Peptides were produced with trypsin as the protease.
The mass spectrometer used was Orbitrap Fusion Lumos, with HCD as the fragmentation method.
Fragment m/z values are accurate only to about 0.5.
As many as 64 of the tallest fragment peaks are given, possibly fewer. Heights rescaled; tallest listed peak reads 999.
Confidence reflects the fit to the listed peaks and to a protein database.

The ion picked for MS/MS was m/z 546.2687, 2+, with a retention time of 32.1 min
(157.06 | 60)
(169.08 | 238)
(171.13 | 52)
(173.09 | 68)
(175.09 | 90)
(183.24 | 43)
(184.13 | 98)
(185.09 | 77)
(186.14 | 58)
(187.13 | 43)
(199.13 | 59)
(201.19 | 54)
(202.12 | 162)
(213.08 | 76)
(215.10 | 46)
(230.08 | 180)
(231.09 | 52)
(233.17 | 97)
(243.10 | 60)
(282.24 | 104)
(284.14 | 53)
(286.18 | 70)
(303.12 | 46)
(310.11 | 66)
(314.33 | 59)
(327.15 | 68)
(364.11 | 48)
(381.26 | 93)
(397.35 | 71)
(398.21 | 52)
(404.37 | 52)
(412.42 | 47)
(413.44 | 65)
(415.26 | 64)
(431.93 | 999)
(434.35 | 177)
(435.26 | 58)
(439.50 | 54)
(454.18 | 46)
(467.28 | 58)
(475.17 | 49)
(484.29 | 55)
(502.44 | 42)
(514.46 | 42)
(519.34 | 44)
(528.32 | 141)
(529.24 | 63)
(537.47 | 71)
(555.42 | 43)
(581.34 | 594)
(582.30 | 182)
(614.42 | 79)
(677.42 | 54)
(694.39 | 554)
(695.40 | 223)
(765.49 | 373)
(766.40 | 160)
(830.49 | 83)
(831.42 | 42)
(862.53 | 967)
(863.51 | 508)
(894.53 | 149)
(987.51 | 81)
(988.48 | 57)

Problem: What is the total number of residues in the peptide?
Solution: A total of 9 residues.

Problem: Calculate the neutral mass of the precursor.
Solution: Evaluating 2 × (m/z − 1.00728) gives 1090.523 Da.

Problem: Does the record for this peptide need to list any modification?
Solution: No, none.

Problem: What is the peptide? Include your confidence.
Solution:
1. NDPALFMQR (prob. 0.99)

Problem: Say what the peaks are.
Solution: 175.09 [y1] | 202.12 [a2] | 213.08 [b2-17] | 230.08 [b2] | 286.18 [y2-17] | 303.12 [y2] | 310.11 [b3-17] | 327.15 [b3] | 381.26 [b4-17] | 398.21 [b4] | 431.93 [y7^2+] | 434.35 [y3] | 435.26 [y3 isotope] | 581.34 [y4] | 582.30 [y4 isotope] | 677.42 [y5-17] | 694.39 [y5] | 695.40 [y5 isotope] | 765.49 [y6] | 766.40 [y6 isotope] | 862.53 [y7] | 863.51 [y7 isotope]

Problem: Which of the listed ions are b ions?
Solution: b2, b3 and b4.

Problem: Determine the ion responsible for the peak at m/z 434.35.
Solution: It is y3 at m/z 434.35: the last 3 residues (MQR), charge 1+.